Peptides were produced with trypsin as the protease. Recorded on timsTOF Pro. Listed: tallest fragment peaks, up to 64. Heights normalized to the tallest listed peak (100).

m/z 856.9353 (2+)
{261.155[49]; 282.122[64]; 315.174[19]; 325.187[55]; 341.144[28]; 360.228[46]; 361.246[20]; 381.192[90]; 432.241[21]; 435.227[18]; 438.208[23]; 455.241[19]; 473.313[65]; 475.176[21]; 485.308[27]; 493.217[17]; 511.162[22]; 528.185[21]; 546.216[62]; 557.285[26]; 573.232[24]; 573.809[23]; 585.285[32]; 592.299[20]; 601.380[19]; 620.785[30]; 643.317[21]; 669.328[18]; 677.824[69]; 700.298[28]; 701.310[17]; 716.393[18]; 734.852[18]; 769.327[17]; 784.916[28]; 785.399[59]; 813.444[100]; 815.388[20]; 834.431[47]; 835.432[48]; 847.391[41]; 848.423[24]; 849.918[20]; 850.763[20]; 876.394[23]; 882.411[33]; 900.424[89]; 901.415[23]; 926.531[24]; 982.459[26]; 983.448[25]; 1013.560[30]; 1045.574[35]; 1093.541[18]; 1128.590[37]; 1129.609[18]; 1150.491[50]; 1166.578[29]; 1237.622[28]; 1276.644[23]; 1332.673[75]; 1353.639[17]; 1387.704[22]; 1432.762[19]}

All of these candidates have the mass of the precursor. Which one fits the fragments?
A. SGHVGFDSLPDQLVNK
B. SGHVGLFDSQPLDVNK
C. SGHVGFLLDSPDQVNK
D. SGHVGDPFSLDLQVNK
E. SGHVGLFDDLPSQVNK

Candidate A: SGHVGFDSLPDQLVNK.

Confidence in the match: very strong, 99%
Peak assignments: 261.155 y2; 282.122 b3; 341.144 internal-PDQ; 360.228 y3; 381.192 b4; 438.208 b5; 473.313 y4; 557.285 a6; 585.285 b6; 620.785 b12^2+; 700.298 b7; 716.393 y6; 769.327 b8-H2O; 784.916 y14^2+; 813.444 y7; 848.423 precursor-NH3^2+; 882.411 b9-H2O; 900.424 b9; 926.531 y8; 1013.560 y9; 1128.590 y10; 1332.673 y12; 1353.639 b13